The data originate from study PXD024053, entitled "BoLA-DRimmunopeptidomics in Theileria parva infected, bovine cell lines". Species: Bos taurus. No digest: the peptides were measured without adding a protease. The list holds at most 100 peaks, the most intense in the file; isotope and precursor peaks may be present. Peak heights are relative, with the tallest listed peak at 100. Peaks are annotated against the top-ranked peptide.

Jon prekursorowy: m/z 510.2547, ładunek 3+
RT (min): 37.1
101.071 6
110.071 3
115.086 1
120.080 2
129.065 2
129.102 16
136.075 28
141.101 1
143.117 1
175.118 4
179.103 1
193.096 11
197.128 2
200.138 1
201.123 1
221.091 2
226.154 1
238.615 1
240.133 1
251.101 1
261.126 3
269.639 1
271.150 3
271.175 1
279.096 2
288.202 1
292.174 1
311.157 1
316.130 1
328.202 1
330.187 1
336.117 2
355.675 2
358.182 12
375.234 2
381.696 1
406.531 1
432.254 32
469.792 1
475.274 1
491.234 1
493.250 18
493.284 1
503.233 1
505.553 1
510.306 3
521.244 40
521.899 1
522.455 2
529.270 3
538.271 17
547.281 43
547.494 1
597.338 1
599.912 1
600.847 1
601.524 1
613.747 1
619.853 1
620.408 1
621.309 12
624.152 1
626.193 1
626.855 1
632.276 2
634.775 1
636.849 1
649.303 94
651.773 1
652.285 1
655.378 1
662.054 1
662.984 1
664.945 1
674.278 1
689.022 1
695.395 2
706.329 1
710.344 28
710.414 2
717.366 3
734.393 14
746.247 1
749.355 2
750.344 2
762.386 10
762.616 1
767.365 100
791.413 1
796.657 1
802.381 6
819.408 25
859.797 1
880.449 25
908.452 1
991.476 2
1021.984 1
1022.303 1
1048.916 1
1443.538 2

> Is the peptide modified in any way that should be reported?
No reportable modification.

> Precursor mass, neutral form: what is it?
The neutral mass is 1527.742 Da, from (m/z − 1.00728) × 3.

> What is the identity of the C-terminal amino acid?
R, arginine.

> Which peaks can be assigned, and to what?
175.118 = y1 +R, 288.202 = y2 +L, 375.234 = y3 +S, 432.254 = y4 +G, 547.281 = y5 +D, 710.344 = y6 +Y, 355.675 = y6^2, 767.365 = y7 +G, 880.449 = y8 +I, 271.150 = b2 +RN, 358.182 = b3 +S, 521.244 = b4 +Y, 261.126 = b4^2, 649.303 = b5 +Q, 762.386 = b6 +I, 381.696 = b6^2, 819.408 = b7 +G, 271.175 = y2-17, 529.270 = y5-18, 749.355 = y7-18, 750.344 = y7-17, 991.476 = y9-17, 503.233 = b4-18, 632.276 = b5-17, 802.381 = b7-17, 330.187 = a3, 493.250 = a4, 621.309 = a5, 734.393 = a6, 791.413 = a7, 193.096 = internal-GY-28, 201.123 = internal-SL, 221.091 = internal-GY, 251.101 = internal-SY, 279.096 = internal-YD, 336.117 = internal-GYD, 101.071 = immonium Q, 136.075 = immonium Y

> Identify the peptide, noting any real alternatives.
RNSYQIGYDGSLR [firm, 99%]

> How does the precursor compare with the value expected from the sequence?
The computed m/z is 510.2549; the error is therefore -0.5 ppm.

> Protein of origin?
Teneurin-3 (TENM3, A0A3Q1LVP8), residues 1700 to 1712.